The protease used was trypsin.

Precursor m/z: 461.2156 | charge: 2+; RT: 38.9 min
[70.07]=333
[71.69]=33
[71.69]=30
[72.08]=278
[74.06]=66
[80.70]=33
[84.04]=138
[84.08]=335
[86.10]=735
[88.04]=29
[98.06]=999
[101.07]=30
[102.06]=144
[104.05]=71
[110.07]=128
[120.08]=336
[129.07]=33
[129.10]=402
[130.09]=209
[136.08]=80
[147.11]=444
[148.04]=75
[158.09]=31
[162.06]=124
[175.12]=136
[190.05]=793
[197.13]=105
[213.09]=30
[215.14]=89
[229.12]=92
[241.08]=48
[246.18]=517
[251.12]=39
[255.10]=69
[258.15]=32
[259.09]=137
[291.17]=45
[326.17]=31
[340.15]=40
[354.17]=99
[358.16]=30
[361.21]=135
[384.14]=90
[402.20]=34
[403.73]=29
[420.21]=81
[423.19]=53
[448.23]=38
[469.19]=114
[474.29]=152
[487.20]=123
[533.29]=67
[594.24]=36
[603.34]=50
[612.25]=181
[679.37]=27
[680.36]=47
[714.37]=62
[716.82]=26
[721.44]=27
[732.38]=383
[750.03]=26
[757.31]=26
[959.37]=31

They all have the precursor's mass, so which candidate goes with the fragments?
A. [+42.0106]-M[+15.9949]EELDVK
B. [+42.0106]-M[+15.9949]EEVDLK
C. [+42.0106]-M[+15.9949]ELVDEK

Final answer: A, [+42.0106]-M[+15.9949]EELDVK. Matches among the b and y ions: 7 for A, 5 for B and 4 for C.

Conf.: confident, 99%
Peak labels:
y1 147.11
y2 246.18
y3 361.21
y4 474.29
y5 603.34
y6 732.38
b1 190.05
y1-H2O 129.10
y1-NH3 130.09
y6-H2O 714.37
b2-CH4SO 255.10
b3-CH4SO 384.14
b5-CH4SO 612.25
b6-H2O 757.31
a1 162.06
internal LD 229.12
internal EE-H2O 241.08
internal EE 259.09
internal ELD-H2O 340.15
internal ELD 358.16
internal EELD 487.20
immonium V 72.08
immonium E-H2O 84.04
immonium K-NH3 84.08
immonium L/I 86.10
immonium D 88.04
immonium E 102.06
immonium M 104.05
Looks chimeric with: EIFLESGK, 2+, precursor 461.75. Ions: y3 291.17, y4 420.21, y5 533.29, y6 680.36